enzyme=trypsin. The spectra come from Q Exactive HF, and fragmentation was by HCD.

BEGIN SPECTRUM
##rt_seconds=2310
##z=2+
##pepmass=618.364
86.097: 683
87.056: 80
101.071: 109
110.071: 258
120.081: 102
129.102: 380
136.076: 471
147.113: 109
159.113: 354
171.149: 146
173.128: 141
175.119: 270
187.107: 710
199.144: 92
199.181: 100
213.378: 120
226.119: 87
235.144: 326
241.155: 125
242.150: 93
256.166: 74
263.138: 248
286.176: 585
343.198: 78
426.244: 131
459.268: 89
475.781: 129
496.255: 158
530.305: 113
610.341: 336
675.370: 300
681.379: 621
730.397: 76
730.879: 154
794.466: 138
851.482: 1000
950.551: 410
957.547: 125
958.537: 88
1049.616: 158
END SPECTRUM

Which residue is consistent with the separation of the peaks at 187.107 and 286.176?
The peaks are 99.069 apart, matching valine (V) with residue mass 99.068.

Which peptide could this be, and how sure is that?
SVVVGIAGQHIR, probability 99%

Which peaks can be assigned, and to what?
y1 +R 175.119 | y5 610.341 | y6 +A 681.379 | y7 +I 794.466 | y8 +G 851.482 | y8++ 426.244 | y9 +V 950.551 | y9++ 475.781 | y10 +V 1049.616 | b2 +SV 187.107 | b3 +V 286.176 | a2 159.113 | internal VV-CO 171.149 | internal VV 199.144 | internal GIA 242.150 | internal VVG 256.166 | immonium L/I 86.097 | immonium Q 101.071 | immonium H 110.071

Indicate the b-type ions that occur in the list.
b2 and b3.

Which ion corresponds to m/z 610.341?
The ion at m/z 610.341 is y5, corresponding to the last 5 residues (GQHIR), charge 1+.

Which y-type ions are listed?
y1, y5, y6, y7, y8, y9 and y10.

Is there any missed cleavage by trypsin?
Missed cleavages: none.